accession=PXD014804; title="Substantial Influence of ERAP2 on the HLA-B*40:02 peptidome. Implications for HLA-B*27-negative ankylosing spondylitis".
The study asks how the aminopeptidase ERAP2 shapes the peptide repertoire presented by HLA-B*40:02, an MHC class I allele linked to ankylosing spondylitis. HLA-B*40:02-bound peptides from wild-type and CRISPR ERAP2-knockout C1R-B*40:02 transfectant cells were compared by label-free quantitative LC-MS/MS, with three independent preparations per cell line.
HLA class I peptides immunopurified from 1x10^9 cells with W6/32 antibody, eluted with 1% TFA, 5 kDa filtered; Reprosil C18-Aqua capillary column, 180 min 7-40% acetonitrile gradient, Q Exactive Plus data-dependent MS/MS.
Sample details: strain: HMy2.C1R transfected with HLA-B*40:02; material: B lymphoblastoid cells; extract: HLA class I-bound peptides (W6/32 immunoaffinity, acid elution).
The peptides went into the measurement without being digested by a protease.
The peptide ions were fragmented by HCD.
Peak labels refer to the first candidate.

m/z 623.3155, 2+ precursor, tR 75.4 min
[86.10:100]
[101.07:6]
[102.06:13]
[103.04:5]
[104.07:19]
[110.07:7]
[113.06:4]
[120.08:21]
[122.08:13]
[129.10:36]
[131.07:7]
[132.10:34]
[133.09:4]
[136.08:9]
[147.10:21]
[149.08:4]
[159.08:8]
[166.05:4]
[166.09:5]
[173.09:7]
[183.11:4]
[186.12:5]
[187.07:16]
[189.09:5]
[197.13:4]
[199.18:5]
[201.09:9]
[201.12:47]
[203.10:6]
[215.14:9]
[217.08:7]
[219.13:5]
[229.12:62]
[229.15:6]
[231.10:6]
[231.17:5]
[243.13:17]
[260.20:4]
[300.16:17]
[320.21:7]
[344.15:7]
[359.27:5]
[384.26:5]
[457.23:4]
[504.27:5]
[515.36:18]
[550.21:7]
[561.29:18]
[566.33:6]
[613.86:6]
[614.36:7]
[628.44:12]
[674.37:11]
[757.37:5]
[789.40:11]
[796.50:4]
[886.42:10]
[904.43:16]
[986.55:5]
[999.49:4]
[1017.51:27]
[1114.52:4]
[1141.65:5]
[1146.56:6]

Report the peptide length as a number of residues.
It has 11 residues.

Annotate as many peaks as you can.
132.10: y1 +L
504.27: y4 +KDE
561.29: y5 +G
674.37: y6 +L
789.40: y7 +D
904.43: y8 +D
1017.51: y9 +L
1146.56: y10 +E
229.12: b2 +VE
457.23: b4 +LD
1114.52: b10
243.13: y2-H2O
886.42: y8-H2O
999.49: y9-H2O
201.12: a2
186.12: internal GK
344.15: internal LDD
86.10: Imm-L/I
102.06: Imm-E

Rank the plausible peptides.
VELDDLGKDEL
Assignment confidence: very high
Other candidates: n/a

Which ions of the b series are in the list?
b2, b4 and b10.

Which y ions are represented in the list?
y1, y4, y5, y6, y7, y8, y9 and y10.

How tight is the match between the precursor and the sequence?
Since the calculated m/z is 623.3141, the error works out to +2.3 ppm.